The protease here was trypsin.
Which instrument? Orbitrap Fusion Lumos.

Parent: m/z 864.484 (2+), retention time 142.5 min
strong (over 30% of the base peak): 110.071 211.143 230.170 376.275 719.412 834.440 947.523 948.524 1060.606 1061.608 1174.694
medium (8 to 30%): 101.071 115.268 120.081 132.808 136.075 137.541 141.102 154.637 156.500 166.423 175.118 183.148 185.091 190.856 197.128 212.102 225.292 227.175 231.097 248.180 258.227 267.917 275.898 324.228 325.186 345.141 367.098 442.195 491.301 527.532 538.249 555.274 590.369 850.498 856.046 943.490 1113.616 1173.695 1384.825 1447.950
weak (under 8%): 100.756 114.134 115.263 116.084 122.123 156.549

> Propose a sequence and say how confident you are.
#1 TENPLILIDEVDK[TMT6plex] (very strong)

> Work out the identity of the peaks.
  230.170 intact tag
  231.097 b2
  324.228 internal PLI
  325.186 internal NPL
  345.141 b3
  376.275 y1
  442.195 b4
  491.301 y2
  538.249 b5-NH3
  555.274 b5
  590.369 y3
  719.412 y4
  834.440 y5
  947.523 y6
  1060.606 y7
  1061.608 y7 M+1
  1173.695 y8

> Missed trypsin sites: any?
The peptide contains none.

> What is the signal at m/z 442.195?
That's b4 at m/z 442.195, in other words the first 4 residues (TENP), charge 1+.

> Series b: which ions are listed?
b2, b3, b4 and b5.